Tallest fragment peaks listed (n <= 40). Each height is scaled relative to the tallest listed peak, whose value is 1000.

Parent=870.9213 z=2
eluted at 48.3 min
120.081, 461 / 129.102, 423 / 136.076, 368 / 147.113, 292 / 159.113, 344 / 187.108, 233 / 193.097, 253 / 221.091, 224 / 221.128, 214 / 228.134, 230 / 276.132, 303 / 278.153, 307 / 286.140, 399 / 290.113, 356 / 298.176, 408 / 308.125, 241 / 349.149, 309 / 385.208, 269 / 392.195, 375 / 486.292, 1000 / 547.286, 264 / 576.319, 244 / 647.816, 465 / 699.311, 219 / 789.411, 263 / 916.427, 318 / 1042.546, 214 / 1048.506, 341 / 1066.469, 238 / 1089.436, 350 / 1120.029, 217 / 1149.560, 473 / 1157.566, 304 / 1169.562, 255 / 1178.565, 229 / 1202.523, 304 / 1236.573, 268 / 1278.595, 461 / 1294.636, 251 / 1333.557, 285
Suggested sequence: LTTMHDFGYVALNMK
Confidence: fairly high
PTMs: none
Elemental formula: C78H121N19O22S2
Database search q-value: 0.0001
Taxon: Psylliodes chrysocephalus
Neutral mass: 1739.828 Da
Order not shown by the fragments: L1-M4, F7-Y9
Labelled peaks: 120.081 (immonium F); 129.102 (y1-H2O); 136.076 (immonium Y); 147.113 (y1); 278.153 (y2); 298.176 (b3-H2O); 392.195 (y3); 576.319 (y5); 647.816 (y11^2+); 699.311 (b6); 1042.546 (y9); 1066.469 (b9); 1157.566 (y10); 1236.573 (b11); 1294.636 (y11)

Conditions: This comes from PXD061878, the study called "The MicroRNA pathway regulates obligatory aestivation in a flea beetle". The sample material stems from Psylliodes chrysocephalus. Proteins were subjected to digestion with trypsin. Measured on Q Exactive (HCD).